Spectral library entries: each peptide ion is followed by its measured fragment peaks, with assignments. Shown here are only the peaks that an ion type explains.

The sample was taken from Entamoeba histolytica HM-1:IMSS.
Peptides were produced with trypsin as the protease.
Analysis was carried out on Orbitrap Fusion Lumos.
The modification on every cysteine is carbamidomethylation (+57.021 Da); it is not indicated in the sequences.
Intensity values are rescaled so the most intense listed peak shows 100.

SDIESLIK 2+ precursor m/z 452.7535
102.055 [10] <immonium E> / 129.102 [34] <y1-H2O> / 130.086 [30] <y1-NH3> / 147.113 [55] <y1> / 173.129 [7] <internal SL-CO> / 175.071 [76] <a2>
199.072 [4] <internal ES-H2O> / 201.123 [33] <internal SL> / 203.066 [65] <b2> / 215.139 [18] <internal IE-CO> / 217.082 [7] <internal ES> / 229.119 [6] <internal DI>
242.186 [6] <y2-H2O> / 243.134 [21] <internal IE> / 260.197 [39] <y2> / 298.140 [5] <b3-H2O> / 312.156 [30] <internal IES-H2O> / 316.150 [7] <b3>
330.166 [40] <internal IES> / 351.724 [7] <y6++> / 373.281 [10] <y3> / 427.183 [6] <b4-H2O> / 443.250 [21] <internal IESL> / 445.194 [5] <b4>
460.313 [52] <y4> / 571.345 [21] <y5-H2O> / 589.355 [100] <y5> / 684.429 [5] <y6-H2O> / 702.438 [92] <y6> / 817.464 [28] <y7>
Estimated confidence: almost certain